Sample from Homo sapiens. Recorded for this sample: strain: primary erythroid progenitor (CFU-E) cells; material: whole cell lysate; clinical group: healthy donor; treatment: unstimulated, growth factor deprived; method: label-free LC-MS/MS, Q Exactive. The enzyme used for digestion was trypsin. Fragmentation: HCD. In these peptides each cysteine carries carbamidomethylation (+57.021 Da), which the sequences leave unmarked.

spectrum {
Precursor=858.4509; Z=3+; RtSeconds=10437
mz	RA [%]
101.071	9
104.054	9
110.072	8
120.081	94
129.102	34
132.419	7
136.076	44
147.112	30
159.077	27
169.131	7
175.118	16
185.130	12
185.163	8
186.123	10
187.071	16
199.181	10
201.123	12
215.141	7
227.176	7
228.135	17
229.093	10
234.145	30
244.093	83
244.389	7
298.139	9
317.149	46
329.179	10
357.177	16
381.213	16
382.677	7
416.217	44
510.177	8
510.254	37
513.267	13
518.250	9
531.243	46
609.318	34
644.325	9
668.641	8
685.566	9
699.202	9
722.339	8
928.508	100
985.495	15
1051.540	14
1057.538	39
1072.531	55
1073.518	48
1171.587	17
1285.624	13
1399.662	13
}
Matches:
1. DAGLGVYSLALLNNVSYNVVEFSK isolated at M+1 - 0.90
PTMs: none; Formula: C117H182N28O37; Calculated monoisotopic mass: 2571.3221 Da; Matched intensity: 56%; Precursor neutral mass: 2572.331 Da (M+1 peak)
Marked peaks: Imm-F = 120.08 | y1-H2O = 129.10 | Imm-Y = 136.08 | y1 = 147.11 | a2 = 159.08 | internal LA = 185.13 | b2 = 187.07 | internal LL-CO = 199.18 | internal SL = 201.12 | internal LL = 227.18 | internal LN = 228.14 | internal NN = 229.09 | y2 = 234.15 | b3 = 244.09 | a4 = 329.18 | b4 = 357.18 | y3 = 381.21 | y4 = 510.25 | b6 = 513.27 | y5 = 609.32 | y8 = 985.50 | y9 = 1072.53 | y10 = 1171.59 | y11 = 1285.62